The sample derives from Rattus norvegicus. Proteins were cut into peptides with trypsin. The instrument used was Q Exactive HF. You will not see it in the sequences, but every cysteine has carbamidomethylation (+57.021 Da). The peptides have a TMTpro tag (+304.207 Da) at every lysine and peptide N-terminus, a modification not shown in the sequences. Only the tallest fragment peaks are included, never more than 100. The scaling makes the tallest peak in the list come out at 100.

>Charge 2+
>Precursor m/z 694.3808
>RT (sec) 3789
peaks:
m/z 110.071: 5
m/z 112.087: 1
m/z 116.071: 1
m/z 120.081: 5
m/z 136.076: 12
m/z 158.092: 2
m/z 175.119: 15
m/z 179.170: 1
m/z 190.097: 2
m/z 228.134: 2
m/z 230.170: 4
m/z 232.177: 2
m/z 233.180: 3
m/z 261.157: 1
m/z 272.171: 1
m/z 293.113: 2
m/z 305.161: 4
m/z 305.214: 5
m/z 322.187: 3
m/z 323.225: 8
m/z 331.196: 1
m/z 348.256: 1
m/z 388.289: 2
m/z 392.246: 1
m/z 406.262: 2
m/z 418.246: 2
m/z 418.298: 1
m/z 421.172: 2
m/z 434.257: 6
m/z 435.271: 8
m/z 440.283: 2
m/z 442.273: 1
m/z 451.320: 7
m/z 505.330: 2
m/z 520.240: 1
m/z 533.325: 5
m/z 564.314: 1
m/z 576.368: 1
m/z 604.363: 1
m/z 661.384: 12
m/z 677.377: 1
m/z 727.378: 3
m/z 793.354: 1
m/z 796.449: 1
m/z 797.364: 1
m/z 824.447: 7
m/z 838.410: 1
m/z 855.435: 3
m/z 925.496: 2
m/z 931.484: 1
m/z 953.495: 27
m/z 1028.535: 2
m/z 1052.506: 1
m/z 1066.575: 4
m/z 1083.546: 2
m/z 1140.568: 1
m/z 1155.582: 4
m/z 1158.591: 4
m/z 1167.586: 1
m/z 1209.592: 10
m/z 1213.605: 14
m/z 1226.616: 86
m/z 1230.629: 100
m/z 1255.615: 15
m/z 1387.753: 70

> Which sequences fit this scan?
EVQYEIFR 99%

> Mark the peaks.
175.119 y1
322.187 y2
435.271 y3
564.314 y4
727.378 y5
855.435 y6
434.257 b1
533.325 b2
661.384 b3
824.447 b4
953.495 b5
1066.575 b6
158.092 y1-17
305.161 y2-17
418.246 y3-17
838.410 y6-17
406.262 a1
505.330 a2
796.449 a4
925.496 a5
1387.753 precursor
421.172 int(QYE)
520.240 int(VQYE)
112.087 immonium R-17
120.081 immonium F
136.076 immonium Y
305.214 intact tag

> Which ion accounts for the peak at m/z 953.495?
m/z 953.495 is identified as b5, representing the first 5 residues (EVQYE), charge 1+.

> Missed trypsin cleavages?
No.

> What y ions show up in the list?
y1, y2, y3, y4, y5 and y6.